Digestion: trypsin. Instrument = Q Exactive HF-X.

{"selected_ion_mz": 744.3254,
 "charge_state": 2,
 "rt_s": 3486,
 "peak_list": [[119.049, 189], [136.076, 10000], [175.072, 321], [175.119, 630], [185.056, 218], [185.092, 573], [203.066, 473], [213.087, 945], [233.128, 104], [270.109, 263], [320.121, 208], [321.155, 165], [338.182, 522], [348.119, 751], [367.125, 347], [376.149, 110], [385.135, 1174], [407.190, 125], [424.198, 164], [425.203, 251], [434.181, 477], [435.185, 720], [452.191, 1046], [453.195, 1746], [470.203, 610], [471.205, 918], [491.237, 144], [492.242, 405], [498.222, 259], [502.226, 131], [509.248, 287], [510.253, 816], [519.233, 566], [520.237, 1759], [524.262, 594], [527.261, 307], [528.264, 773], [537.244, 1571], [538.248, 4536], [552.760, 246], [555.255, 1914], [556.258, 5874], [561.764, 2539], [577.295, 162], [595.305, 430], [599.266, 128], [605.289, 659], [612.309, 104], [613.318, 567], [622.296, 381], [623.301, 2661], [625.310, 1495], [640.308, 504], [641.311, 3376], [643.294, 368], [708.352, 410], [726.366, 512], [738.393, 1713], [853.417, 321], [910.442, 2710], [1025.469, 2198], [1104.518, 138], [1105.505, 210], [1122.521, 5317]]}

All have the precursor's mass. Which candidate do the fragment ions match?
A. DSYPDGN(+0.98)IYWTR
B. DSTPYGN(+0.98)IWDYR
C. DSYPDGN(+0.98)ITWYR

The answer is C, DSYPDGN(+0.98)ITWYR.

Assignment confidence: 99%
Annotated peaks:
136.08: imm. Y
1122.52: y9
910.44: y7
561.76: y9++
1025.47: y8
738.39: y5
625.31: y4
385.14: internal PDGN(+0.98)
213.09: internal PD
348.12: b3-H2O
175.12: y1
524.26: y3
185.09: internal PD-CO
338.18: y2
203.07: b2
643.29: y10++
175.07: a2
853.42: y6
270.11: internal PDG
498.22: internal PDGN(+0.98)I
552.76: y9-H2O++
185.06: b2-H2O
1105.51: y9-NH3
321.16: y2-NH3
1104.52: y9-H2O
599.27: internal PDGN(+0.98)IT
376.15: internal YPD